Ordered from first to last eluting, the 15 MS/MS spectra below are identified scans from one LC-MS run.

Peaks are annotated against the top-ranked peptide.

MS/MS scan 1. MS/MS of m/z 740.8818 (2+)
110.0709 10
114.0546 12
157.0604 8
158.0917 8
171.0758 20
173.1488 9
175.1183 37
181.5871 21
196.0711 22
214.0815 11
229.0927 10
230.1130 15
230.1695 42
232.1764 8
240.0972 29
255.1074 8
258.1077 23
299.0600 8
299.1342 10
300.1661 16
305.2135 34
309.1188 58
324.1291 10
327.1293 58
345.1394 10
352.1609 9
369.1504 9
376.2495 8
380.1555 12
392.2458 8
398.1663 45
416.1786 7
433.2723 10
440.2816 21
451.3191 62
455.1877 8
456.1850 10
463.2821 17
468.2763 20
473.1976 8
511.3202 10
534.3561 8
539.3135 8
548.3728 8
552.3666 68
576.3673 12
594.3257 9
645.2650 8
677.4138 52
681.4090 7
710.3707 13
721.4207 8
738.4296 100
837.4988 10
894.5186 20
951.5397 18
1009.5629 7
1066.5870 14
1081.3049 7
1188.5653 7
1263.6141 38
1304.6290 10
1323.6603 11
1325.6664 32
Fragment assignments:
451.32 y1 +K(+304.21)
552.37 y2 +T
681.41 y3 +E
738.43 y4 +G
837.50 y5 +V
894.52 y6 +G
951.54 y7 +G
114.05 b1 +(+42.01)-A
171.08 b2 +G
258.11 b3 +S
345.14 b4 +S
416.18 b5 +A
473.20 b6 +G
534.36 y2-H2O
240.10 b3-H2O
327.13 b4-H2O
398.17 b5-H2O
455.19 b6-H2O
230.11 a3
229.09 int GGGG
305.21 intact tag
Peptide call: (+42.01)-AGSSAGGGGVGETK(+304.21) (confidence 99%)
Modified residues: acetylation on the N-terminus and a TMTpro tag on K14; Share of listed intensity explained: 46%

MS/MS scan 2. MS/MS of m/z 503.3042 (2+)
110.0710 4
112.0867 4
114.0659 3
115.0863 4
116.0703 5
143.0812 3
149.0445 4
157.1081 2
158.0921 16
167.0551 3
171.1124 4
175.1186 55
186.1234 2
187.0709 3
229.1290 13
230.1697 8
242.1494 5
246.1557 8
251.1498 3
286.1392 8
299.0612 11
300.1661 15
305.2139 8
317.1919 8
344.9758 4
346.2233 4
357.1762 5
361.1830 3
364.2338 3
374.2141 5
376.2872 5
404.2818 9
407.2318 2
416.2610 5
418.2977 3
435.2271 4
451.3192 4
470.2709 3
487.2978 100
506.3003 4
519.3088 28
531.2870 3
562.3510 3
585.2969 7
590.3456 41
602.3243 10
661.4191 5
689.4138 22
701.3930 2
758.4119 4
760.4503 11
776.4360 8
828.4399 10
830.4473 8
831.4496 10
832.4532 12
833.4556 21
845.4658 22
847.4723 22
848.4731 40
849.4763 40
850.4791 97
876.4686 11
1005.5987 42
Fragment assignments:
175.12 y1 +R
246.16 y2 +A
317.19 y3 +A
416.26 y4 +V
487.30 y5 +A
602.32 y6 +D
404.28 b1 +(+304.21)-V
519.31 b2 +D
590.35 b3 +A
689.41 b4 +V
760.45 b5 +A
157.11 y1-H2O
158.09 y1-NH3
229.13 y2-NH3
300.17 y3-NH3
470.27 y5-NH3
585.30 y6-NH3
376.29 a1
562.35 a3
661.42 a4
1005.60 precursor
115.09 int AA-CO
143.08 int AA
171.11 int AV
187.07 int DA
242.15 int AVA
286.14 int DAV
357.18 int DAVA
112.09 Imm-R-NH3
305.21 intact tag
Peptide call: (+304.21)-VDAVAAR (confidence 99%)
Modified residues: a TMTpro tag on the N-terminus; Share of listed intensity explained: 54%

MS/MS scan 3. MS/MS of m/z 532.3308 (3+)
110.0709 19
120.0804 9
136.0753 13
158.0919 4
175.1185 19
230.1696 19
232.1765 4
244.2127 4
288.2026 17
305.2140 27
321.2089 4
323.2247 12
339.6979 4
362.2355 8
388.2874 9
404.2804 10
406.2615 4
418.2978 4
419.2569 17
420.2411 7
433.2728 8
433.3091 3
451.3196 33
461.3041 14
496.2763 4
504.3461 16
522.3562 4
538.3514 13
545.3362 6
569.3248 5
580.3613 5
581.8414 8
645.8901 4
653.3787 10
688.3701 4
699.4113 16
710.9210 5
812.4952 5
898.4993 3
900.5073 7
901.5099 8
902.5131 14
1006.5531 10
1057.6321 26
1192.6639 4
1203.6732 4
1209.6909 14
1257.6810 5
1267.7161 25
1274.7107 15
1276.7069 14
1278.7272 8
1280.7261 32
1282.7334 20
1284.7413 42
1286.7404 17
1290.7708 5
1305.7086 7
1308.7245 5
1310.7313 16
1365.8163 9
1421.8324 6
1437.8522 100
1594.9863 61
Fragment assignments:
451.32 y1 +K(+304.21)
538.35 y2 +S
653.38 y3 +D
406.26 b1 +(+304.21)-T
1057.63 b7
433.31 y1-H2O
545.34 b2-NH3
321.21 b3-H2O^2+
699.41 b4-NH3
812.50 b5-NH3
1594.99 precursor
305.21 intact tag
Peptide call: (+304.21)-TRPGLIDSK(+304.21) (confidence 90%)
Modified residues: a TMTpro tag on the N-terminus and a TMTpro tag on K9; Share of listed intensity explained: 25%

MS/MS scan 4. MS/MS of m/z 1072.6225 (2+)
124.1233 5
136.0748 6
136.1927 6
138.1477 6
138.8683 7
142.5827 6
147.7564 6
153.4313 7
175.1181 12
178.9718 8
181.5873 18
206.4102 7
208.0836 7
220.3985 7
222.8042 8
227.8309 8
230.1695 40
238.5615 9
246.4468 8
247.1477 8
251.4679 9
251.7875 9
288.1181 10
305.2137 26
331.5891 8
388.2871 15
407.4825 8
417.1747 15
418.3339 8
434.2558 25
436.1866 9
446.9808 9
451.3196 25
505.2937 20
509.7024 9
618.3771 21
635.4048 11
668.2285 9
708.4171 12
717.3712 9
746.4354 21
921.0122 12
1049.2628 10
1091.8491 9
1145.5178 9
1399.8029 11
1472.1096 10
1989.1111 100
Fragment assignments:
451.32 y1 +K(+304.21)
708.42 y3 +EQ
434.26 b1 +(+304.21)-E
505.29 b2 +A
618.38 b3 +L
746.44 b4 +Q
305.21 intact tag
Peptide call: (+304.21)-EALQEK(+304.21)EEQK(+304.21) (confidence 98%)
Modified residues: a TMTpro tag on the N-terminus, a TMTpro tag on K6 and a TMTpro tag on K10; Share of listed intensity explained: 24%

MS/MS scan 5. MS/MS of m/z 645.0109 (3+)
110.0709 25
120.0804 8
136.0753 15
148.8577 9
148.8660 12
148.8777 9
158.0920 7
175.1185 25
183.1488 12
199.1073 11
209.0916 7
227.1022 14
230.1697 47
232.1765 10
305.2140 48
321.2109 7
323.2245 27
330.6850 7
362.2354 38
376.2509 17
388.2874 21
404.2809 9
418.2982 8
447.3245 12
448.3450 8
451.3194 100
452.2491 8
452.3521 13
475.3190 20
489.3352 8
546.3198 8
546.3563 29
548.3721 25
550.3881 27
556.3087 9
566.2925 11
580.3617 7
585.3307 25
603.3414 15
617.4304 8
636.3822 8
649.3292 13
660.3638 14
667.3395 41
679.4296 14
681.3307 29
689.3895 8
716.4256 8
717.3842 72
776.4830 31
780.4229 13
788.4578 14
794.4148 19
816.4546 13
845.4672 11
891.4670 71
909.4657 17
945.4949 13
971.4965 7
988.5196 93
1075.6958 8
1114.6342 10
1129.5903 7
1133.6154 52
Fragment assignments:
175.12 y1 +R
681.33 y5
794.41 y6 +L
891.47 y7 +P
988.52 y8 +P
362.24 b1 +(+304.21)-G
546.32 b3 +PS
603.34 b4 +G
660.36 b5 +G
717.38 b6 +G
816.45 b7 +V
945.49 b8 +E
158.09 y1-NH3
971.50 y8-NH3
585.33 b4-H2O
689.39 a6
788.46 a7
136.08 Imm-Y
305.21 intact tag
Peptide call: (+304.21)-GPSGGGVEPPLSQYQR (confidence 99%)
Modified residues: a TMTpro tag on the N-terminus; Share of listed intensity explained: 41%

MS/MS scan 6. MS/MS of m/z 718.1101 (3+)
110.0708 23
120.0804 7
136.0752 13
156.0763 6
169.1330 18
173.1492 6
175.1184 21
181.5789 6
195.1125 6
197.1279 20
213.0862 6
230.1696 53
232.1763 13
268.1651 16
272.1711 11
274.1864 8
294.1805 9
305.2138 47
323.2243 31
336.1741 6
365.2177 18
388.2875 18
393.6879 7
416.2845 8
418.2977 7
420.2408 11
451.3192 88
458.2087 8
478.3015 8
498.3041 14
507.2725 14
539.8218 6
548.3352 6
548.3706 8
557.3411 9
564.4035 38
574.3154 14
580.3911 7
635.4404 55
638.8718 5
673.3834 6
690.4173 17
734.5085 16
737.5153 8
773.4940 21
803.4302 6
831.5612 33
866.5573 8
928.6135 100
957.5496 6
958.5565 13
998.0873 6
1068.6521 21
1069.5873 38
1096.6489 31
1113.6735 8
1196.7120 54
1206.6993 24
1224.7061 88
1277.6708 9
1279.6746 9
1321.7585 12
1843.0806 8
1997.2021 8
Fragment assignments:
451.32 y1 +K(+304.21)
564.40 y2 +L
635.44 y3 +A
734.51 y4 +V
831.56 y5 +P
416.28 y5^2+
928.61 y6 +P
737.52 b1 +(+304.21)-K(+304.21)
866.56 b2 +E
498.30 b3^2+ +E
1096.65 b4 +T
1224.71 b5 +Q
1321.76 b6 +P
539.82 b4-H2O^2+
1206.70 b5-H2O
1068.65 a4
1196.71 a5
169.13 int PV-CO
195.11 int PP
197.13 int PV
268.17 int PVA
294.18 int PPV
365.22 int PPVA
478.30 int PPVAL
305.21 intact tag
Peptide call: (+304.21)-K(+304.21)EETQPPVALK(+304.21) (confidence 99%)
Modified residues: a TMTpro tag on the N-terminus, a TMTpro tag on K1 and a TMTpro tag on K11; Share of listed intensity explained: 61%

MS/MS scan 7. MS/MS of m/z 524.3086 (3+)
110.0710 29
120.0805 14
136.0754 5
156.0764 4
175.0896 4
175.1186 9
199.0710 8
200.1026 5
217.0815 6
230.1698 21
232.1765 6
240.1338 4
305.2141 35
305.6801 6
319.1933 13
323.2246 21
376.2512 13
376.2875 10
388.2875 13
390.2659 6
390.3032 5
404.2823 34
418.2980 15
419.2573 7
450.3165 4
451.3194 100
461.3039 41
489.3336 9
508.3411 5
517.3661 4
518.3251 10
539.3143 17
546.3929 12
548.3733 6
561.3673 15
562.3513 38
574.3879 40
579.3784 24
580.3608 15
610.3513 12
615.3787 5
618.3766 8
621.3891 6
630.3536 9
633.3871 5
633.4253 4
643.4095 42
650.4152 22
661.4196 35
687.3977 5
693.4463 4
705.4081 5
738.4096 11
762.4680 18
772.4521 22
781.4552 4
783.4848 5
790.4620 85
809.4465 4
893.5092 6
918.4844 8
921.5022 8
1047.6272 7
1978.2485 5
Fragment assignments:
451.32 y1 +K(+304.21)
579.38 y2 +Q
650.42 y3 +A
781.46 y4 +M
404.28 b1 +(+304.21)-V
461.30 b2 +G
574.39 b3 +L
661.42 b4 +S
790.46 b5 +E
921.50 b6 +M
561.37 y2-H2O
562.35 y2-NH3
633.39 y3-NH3
643.41 b4-H2O
772.45 b5-H2O
376.29 a1
546.39 a3
633.43 a4
762.47 a5
893.51 a6
199.07 int SE-H2O
200.10 int AQ
217.08 int SE
305.21 intact tag
Peptide call: (+304.21)-VGLSEMAQK(+304.21) (confidence 99%)
Modified residues: a TMTpro tag on the N-terminus and a TMTpro tag on K9; Share of listed intensity explained: 63%
Probably co-isolated: (+304.21)-SFAQAAIEK(+304.21) [z=3] - b2 539.31, y2 580.36, b3 610.35, y3 693.45, b4 738.41, b5 809.45

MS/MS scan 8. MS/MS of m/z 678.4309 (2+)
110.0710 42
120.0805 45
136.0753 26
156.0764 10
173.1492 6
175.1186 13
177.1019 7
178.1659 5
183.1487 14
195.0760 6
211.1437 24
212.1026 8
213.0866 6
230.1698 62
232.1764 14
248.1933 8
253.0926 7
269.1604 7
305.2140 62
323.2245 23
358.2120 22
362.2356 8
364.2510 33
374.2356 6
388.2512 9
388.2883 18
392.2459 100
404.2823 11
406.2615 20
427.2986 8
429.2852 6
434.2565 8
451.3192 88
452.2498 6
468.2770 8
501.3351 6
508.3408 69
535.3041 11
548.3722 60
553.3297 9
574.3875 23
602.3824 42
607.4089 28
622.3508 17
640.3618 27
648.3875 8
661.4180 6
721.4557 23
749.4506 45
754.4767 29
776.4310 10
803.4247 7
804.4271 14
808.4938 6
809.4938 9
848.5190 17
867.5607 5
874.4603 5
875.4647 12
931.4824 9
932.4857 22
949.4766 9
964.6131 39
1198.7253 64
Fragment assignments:
451.32 y1 +K(+304.21)
508.34 y2 +G
607.41 y3 +V
754.48 y4 +F
867.56 y5 +L
964.61 y6 +P
392.25 b1 +(+304.21)-S
602.38 b3 +PL
749.45 b4 +F
848.52 b5 +V
364.25 a1
574.39 a3
721.46 a4
183.15 int PL-CO
211.14 int PL
358.21 int PLF
120.08 Imm-F
305.21 intact tag
Peptide call: (+304.21)-SPLFVGK(+304.21) (confidence 95%)
Modified residues: a TMTpro tag on the N-terminus and a TMTpro tag on K7; Share of listed intensity explained: 51%
Probably co-isolated: (+304.21)-TFSYAGFEM(+15.99)QPK(+304.21) [z=3] - y2 548.37, b2 553.33, b3 640.36, b4 803.42, b5 874.46, b6 931.48

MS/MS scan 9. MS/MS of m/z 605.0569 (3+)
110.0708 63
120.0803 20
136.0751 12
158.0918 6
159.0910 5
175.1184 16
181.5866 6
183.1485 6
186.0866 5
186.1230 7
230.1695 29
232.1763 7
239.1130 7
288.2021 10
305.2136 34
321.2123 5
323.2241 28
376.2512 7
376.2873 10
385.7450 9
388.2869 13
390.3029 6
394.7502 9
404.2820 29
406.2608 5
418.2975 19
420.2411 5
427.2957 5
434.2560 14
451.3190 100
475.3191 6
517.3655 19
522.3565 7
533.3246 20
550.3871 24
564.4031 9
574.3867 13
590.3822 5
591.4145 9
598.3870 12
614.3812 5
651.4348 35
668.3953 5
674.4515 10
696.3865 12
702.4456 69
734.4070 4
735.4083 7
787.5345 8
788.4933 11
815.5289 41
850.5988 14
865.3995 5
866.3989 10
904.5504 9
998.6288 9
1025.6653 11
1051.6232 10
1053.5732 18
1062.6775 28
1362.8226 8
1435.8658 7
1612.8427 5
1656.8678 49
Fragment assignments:
451.32 y1 +K(+304.21)
550.39 y2 +V
651.43 y3 +T
788.49 y4 +H
394.75 y4^2+
998.63 y6 +PL
404.28 b1 +(+304.21)-V
517.37 b2 +I
574.39 b3 +G
702.45 b4 +Q
815.53 b5 +L
1025.67 b7 +PL
385.75 y4-H2O^2+
376.29 a1
674.45 a4
787.53 a5
158.09 int GQ-CO
186.09 int GQ
239.11 int HT
110.07 Imm-H
305.21 intact tag
Peptide call: (+304.21)-VIGQLPLHTVK(+304.21) (confidence 99%)
Modified residues: a TMTpro tag on the N-terminus and a TMTpro tag on K11; Share of listed intensity explained: 52%

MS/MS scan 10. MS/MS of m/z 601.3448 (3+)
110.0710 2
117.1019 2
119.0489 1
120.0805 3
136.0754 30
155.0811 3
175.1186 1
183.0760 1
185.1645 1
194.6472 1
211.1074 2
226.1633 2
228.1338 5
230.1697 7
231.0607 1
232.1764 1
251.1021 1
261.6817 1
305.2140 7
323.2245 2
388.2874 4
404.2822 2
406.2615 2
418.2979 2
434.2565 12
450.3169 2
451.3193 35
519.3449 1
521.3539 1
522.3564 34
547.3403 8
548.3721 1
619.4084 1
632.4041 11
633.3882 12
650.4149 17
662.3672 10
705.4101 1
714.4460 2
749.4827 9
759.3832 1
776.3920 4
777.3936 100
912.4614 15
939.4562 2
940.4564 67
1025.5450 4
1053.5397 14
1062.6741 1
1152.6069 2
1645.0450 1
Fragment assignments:
451.32 y1 +K(+304.21)
226.16 y1^2+
522.36 y2 +A
261.68 y2^2+
650.41 y3 +Q
749.48 y4 +V
434.26 b1 +(+304.21)-E
547.34 b2 +I
662.37 b3 +D
777.39 b4 +D
940.46 b5 +Y
1053.54 b6 +I
1152.61 b7 +V
632.40 y3-H2O
633.39 y3-NH3
759.38 b4-H2O
406.26 a1
519.34 a2
912.46 a5
1025.55 a6
228.13 int VQ
231.06 int DD
136.08 Imm-Y
305.21 intact tag
Peptide call: (+304.21)-EIDDYIVQAK(+304.21) (confidence 99%)
Modified residues: a TMTpro tag on the N-terminus and a TMTpro tag on K10; Share of listed intensity explained: 88%

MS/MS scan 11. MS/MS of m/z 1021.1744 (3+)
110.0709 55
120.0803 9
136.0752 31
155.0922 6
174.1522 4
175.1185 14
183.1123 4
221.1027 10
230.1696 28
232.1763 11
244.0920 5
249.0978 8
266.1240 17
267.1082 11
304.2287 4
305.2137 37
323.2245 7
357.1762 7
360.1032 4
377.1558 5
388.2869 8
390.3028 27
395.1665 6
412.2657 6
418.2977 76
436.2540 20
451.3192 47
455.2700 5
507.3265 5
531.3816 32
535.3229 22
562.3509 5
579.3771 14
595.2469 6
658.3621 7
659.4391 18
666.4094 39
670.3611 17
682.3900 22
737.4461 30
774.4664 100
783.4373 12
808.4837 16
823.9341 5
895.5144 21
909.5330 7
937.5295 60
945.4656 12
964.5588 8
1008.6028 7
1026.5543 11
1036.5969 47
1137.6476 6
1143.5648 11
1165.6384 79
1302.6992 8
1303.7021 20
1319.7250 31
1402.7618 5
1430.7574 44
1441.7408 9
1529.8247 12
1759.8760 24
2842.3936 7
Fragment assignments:
451.32 y1 +K(+304.21)
579.38 y2 +Q
666.41 y3 +S
737.45 y4 +A
808.48 y5 +A
895.51 y6 +S
1026.55 y7 +M
418.30 b1 +(+304.21)-I
531.38 b2 +L
659.44 b3 +Q
774.47 b4 +D
937.53 b5 +Y
1036.60 b6 +V
1165.64 b7 +E
1302.70 b8 +H
1430.76 b9 +Q
1529.82 b10 +V
1759.88 b12 +DD
562.35 y2-NH3
390.30 a1
909.53 a5
1008.60 a6
1137.65 a7
1402.76 a9
244.09 int QD
249.10 int EH-H2O
266.12 int HQ
267.11 int EH
357.18 int LQD
360.10 int DDE
377.16 int EHQ-H2O
395.17 int EHQ
110.07 Imm-H
136.08 Imm-Y
305.21 intact tag
Peptide call: (+304.21)-ILQDYVEHQVDDEM(+15.99)MSAASQK(+304.21) (confidence 95%)
Modified residues: a TMTpro tag on the N-terminus, oxidation on M14 and a TMTpro tag on K21; Share of listed intensity explained: 74%

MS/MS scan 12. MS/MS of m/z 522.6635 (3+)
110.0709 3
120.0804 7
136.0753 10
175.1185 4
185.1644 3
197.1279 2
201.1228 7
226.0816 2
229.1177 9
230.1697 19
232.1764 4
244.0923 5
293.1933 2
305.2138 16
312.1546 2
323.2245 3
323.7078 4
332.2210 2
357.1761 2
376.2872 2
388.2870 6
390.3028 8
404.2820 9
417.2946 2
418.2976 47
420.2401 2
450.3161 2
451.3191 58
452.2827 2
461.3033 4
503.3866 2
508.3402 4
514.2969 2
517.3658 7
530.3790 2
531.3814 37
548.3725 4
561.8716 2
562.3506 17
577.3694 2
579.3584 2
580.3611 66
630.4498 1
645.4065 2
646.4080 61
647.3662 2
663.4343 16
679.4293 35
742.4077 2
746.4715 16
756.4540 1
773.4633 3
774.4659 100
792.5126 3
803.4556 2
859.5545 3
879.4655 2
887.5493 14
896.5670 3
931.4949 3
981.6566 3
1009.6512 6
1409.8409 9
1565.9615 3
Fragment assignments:
451.32 y1 +K(+304.21)
580.36 y2 +E
679.43 y3 +V
792.51 y4 +I
418.30 b1 +(+304.21)-L
531.38 b2 +L
646.41 b3 +D
774.47 b4 +Q
887.55 b5 +I
562.35 y2-H2O
756.45 b4-H2O
390.30 a1
503.39 a2
746.47 a4
859.55 a5
201.12 int LD-CO
229.12 int LD
244.09 int DQ
357.18 int LDQ
305.21 intact tag
Peptide call: (+304.21)-LLDQIVEK(+304.21) (confidence 99%)
Modified residues: a TMTpro tag on the N-terminus and a TMTpro tag on K8; Share of listed intensity explained: 74%

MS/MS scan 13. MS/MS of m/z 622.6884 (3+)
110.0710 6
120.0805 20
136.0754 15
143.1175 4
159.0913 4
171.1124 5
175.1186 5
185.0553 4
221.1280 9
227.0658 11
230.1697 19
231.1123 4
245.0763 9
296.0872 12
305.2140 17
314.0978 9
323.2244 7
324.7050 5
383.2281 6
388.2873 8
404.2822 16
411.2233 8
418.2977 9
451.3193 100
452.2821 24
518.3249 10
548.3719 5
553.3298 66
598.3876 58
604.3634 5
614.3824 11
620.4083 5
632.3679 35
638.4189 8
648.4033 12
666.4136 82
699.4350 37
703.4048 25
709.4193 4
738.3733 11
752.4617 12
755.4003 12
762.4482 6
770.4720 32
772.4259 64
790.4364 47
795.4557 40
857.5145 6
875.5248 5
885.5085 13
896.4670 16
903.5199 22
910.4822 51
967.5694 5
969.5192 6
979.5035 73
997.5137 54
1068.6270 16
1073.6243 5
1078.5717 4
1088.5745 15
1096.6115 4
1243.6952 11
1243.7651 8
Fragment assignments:
451.32 y1 +K(+304.21)
598.39 y2 +F
699.44 y3 +T
770.47 y4 +A
452.28 b1 +(+304.21)-F
553.33 b2 +T
666.41 b3 +I
795.46 b4 +E
910.48 b5 +D
997.51 b6 +S
752.46 y4-H2O
648.40 b3-H2O
979.50 b6-H2O
1078.57 b7-H2O
638.42 a3
969.52 a6
143.12 int VA-CO
171.11 int VA
227.07 int ED-H2O
245.08 int ED
120.08 Imm-F
305.21 intact tag
Peptide call: (+304.21)-FTIEDSVATFK(+304.21) (confidence 99%)
Modified residues: a TMTpro tag on the N-terminus and a TMTpro tag on K11; Share of listed intensity explained: 58%

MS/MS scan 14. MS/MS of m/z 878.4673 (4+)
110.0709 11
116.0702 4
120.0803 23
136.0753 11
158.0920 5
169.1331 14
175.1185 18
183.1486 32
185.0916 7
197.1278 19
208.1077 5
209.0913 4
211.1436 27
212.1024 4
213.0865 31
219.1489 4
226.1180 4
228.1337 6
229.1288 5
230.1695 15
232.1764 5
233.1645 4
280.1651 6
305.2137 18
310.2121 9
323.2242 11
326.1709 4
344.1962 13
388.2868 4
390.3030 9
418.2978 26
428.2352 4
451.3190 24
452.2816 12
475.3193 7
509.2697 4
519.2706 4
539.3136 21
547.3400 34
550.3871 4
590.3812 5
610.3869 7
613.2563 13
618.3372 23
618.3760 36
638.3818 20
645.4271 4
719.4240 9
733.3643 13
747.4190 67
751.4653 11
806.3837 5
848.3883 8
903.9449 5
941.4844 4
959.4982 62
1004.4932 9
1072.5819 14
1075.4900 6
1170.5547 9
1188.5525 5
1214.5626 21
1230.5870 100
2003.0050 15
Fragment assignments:
175.12 y1 +R
519.27 y5
618.34 y6 +V
733.36 y7 +D
848.39 y8 +D
1004.49 y9 +R
1230.59 y11 +PE
418.30 b1 +(+304.21)-L
547.34 b2 +E
618.38 b3 +A
747.42 b4 +E
959.50 b6 +PD
1072.58 b7 +L
158.09 y1-NH3
229.13 y2-NH3
941.48 b6-H2O
390.30 a1
590.38 a3
719.42 a4
169.13 int PV-CO
183.15 int LP-CO
185.09 int PD-CO
197.13 int PV
211.14 int LP
213.09 int PD
226.12 int QP
228.13 int VQ
310.21 int PLV
326.17 int PDL
344.20 int PVF
613.26 int PERDD
120.08 Imm-F
305.21 intact tag
Peptide call: (+304.21)-LEAEPDLPLVQPVFITVDPERDDVAAMAR (confidence 90%)
Modified residues: a TMTpro tag on the N-terminus; Share of listed intensity explained: 71%

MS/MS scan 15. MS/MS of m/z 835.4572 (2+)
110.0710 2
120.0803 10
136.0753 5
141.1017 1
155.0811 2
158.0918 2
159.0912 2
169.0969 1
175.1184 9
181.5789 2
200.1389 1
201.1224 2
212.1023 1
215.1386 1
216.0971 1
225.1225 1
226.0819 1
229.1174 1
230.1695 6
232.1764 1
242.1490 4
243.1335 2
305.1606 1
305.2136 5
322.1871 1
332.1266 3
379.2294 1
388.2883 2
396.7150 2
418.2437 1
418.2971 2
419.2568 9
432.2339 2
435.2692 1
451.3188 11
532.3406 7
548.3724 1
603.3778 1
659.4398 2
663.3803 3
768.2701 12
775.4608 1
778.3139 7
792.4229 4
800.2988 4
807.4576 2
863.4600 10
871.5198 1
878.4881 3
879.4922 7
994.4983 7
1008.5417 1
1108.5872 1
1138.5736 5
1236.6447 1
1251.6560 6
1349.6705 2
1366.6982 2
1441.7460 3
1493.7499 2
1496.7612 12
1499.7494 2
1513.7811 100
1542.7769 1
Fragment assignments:
175.12 y1 +R
322.19 y2 +F
435.27 y3 +L
807.46 y6 +MLQ
878.49 y7 +A
1138.57 y9 +ME
1251.66 y10 +I
419.26 b1 +(+304.21)-N
532.34 b2 +I
663.38 b3 +M
792.42 b4 +E
863.46 b5 +A
994.50 b6 +M
158.09 y1-NH3
305.16 y2-NH3
418.24 y3-NH3
332.13 int MEA
120.08 Imm-F
305.21 intact tag
Peptide call: (+304.21)-NIMEAMLQLFR (confidence 99%)
Modified residues: a TMTpro tag on the N-terminus; Share of listed intensity explained: 29%

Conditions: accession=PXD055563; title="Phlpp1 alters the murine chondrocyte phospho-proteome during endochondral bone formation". The sample is from Mus musculus. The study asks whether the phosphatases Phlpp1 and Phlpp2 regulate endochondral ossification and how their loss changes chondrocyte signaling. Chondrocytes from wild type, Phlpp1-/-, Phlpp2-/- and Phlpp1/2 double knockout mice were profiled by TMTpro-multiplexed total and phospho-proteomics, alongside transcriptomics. Proteolytic enzyme: trypsin. The instrument in this experiment was Orbitrap Fusion Lumos.